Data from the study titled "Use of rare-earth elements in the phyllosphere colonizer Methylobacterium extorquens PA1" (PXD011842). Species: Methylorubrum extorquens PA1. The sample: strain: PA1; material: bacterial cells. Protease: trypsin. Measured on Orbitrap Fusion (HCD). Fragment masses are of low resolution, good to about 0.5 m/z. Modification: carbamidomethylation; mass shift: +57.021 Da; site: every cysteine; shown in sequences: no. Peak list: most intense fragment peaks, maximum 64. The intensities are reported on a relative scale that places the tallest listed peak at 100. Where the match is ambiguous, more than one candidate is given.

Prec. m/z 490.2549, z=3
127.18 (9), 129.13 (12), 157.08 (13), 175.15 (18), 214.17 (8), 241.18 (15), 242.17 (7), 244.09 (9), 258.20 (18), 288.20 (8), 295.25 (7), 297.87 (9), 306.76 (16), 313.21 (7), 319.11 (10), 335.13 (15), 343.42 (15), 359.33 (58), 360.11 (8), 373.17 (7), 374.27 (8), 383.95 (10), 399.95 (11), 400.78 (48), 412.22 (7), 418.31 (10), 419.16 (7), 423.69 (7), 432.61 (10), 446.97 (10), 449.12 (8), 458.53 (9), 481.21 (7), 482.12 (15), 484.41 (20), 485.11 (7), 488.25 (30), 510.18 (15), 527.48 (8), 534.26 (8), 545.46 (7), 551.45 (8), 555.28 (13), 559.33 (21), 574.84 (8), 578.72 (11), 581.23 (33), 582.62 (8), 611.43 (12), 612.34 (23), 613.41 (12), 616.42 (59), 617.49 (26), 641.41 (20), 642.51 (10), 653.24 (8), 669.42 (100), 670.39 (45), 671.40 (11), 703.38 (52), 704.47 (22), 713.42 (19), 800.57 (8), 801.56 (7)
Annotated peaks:
| m/z | ion |
|---|---|
| 175.15 | y1 |
| 288.20 | y2 |
| 359.33 | y3 |
| 488.25 | y4 |
| 559.33 | y5 |
| 616.42 | y6 |
| 703.38 | y7 |
| 800.57 | y8 |
| 400.78 | y8++ |
| 258.20 | b2 |
| 555.28 | b5 |
| 612.34 | b6 |
| 306.76 | b6++ |
| 669.42 | b7 |
| 335.13 | b7++ |
| 383.95 | b8++ |
| 241.18 | b2-NH3 |
| 418.31 | b9-H2O++ |
| 613.41 | b6 isotope |
| 617.49 | y6 isotope |
| 670.39 | b7 isotope |
| 704.47 | y7 isotope |
First choice: TRPEAGGPSGAEALR (0.99)
PTMs: none; Calculated monoisotopic mass: 1467.7430 Da; Mass error: -0.1 ppm; Share of listed intensity explained: 59%; Bonds covered: 11 of 14; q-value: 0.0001; Precursor neutral mass: 1467.743 Da; Residues whose order the peaks leave open: T1-R2, P3-A5